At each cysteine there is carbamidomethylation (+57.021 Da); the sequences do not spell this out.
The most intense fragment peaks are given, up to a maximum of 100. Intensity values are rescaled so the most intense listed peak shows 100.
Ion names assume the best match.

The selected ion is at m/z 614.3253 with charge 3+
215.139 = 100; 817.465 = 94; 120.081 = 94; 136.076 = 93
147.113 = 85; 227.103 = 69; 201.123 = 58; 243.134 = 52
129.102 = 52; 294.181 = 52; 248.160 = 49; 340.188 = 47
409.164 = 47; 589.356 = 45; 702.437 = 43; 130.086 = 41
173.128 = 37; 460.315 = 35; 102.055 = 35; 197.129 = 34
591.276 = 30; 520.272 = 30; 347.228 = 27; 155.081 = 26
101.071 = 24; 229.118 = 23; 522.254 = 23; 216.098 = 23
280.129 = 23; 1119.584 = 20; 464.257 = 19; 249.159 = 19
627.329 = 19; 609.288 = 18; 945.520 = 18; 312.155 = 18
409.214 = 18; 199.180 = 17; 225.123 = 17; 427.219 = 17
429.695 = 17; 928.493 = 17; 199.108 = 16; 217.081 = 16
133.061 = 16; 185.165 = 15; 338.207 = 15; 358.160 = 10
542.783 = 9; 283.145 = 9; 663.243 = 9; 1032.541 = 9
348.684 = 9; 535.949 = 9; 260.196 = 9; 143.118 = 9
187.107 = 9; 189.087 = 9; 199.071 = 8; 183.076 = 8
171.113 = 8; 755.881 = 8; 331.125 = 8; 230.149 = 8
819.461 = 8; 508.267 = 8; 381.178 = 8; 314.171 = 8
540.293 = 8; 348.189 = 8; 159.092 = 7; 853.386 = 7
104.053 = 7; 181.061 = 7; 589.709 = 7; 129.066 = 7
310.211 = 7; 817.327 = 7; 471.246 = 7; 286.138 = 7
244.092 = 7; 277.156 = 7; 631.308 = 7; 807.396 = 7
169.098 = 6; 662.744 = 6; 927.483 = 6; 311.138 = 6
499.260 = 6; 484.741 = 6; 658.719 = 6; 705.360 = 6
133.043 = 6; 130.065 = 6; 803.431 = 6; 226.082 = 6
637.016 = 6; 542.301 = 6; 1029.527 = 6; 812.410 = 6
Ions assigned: 147.113 is y1, 248.160 is y2, 347.228 is y3, 460.315 is y4, 589.356 is y5, 702.437 is y6, 817.465 is y7, 945.520 is y8, 1119.584 is y10, 183.076 is b2, 280.129 is b3, 522.254 is b5, 609.288 is b6, 129.102 is y1-H2O, 130.086 is y1-NH3, 230.149 is y2-H2O, 928.493 is y8-NH3, 464.257 is y8-H2O²⁺, 508.267 is y9-NH3²⁺, 591.276 is b6-H2O, 155.081 is a2, 331.125 is SQD internal, 340.188 is PEL internal, 358.160 is DLE internal, 427.219 is PELS internal, 471.246 is DLEL internal, 101.071 is Q immonium, 102.055 is E immonium
First choice: (-17.03)-QAPELSLSSQDLELVTK [0.99]
Modifications: cyclisation to pyroglutamate on the N-terminus
Chemical formula: C80H133N19O30
Calculated mass: 1839.9466 Da
Matched intensity: 40%
Bonds covered: 13 of 16
Order not fixed by the main ion series: Q1-A2, E4-L5

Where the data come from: Organism of origin: Homo sapiens. Sample details: material: colorectal tissue, microdissected cells (FFPE); clinical group: adenoma. The digest was prepared with trypsin. Acquired with HCD fragmentation.